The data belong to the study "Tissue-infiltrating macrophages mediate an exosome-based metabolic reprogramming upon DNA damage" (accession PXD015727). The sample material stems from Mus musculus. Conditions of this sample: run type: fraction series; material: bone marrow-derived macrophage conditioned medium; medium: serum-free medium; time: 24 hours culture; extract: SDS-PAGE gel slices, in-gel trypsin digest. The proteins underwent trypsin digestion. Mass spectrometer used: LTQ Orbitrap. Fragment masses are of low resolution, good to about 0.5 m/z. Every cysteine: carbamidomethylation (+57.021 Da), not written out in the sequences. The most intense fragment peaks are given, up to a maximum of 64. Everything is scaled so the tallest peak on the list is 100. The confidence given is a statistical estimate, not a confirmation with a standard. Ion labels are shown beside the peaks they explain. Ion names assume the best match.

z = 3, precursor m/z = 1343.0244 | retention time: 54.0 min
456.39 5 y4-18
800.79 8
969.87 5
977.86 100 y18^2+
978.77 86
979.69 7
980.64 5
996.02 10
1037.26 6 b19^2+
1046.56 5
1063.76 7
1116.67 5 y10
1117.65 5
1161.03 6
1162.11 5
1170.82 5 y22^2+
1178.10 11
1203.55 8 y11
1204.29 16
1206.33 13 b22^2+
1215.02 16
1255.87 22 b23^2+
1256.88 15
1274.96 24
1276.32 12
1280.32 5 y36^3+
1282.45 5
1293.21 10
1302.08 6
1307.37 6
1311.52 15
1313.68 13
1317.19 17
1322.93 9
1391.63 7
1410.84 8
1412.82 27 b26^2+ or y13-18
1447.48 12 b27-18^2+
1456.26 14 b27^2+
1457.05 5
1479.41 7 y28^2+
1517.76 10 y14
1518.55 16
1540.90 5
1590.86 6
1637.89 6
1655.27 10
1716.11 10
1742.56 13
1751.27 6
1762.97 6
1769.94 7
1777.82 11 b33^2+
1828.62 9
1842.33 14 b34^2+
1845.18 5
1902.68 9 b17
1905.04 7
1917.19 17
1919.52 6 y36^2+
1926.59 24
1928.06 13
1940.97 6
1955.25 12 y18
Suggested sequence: (ac)-M(ox)M(ox)PTPVILLKEGTDSSQGIPQLVSNISACQVIAEAVR
Certainty: 90%
Formula: C172H292N46O58S3 | Cleavages seen: 11 of 36 | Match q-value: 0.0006 | From protein: T-complex protein 1 subunit eta (Cct7, P80313) | Species: Mus musculus